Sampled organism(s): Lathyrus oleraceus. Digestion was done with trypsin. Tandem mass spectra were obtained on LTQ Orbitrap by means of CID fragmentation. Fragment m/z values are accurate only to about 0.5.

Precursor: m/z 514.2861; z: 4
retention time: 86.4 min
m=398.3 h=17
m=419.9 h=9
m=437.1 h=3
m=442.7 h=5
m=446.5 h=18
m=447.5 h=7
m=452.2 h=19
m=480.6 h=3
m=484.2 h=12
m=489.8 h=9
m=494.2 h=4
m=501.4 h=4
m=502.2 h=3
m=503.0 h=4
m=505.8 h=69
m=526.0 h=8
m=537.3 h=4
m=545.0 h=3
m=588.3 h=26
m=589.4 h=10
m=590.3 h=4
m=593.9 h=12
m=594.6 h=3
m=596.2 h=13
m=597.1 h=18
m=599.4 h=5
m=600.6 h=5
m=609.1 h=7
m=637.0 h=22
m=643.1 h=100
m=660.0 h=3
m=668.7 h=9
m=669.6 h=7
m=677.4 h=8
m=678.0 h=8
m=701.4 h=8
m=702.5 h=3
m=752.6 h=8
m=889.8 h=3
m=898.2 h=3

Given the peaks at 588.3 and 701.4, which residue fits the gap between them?
Subtraction gives 113.1, which matches the residue mass of leucine or isoleucine (L/I) (113.1).

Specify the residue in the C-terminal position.
K, lysine.

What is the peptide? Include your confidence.
KFFKPNLEPDHLAAWLK
Posterior probability: 99%
Competing matches: none in contention

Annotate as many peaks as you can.
419.9: y7++, 452.2: b11+++, 489.8: b12+++, 588.3: y5, 589.4: y5 13C, 593.9: y15+++, 643.1: y16+++, 677.4: b11++, 701.4: y6, 702.5: y6 13C, 752.6: y13++

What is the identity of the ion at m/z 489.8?
The ion b12+++ accounts for m/z 489.8: the first 12 residues (KFFKPNLEPDHL), charge 3+.

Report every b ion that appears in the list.
b11 and b12.

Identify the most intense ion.
Identity of m/z 643.1: y16+++ - the last 16 residues (FFKPNLEPDHLAAWLK), charge 3+.

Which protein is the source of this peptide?
Protein disulfide-isomerase (KIW84_052612, A0A9D4WP68, Pisum sativum), residues 337 to 353 (other genes whose proteins hold it: 1).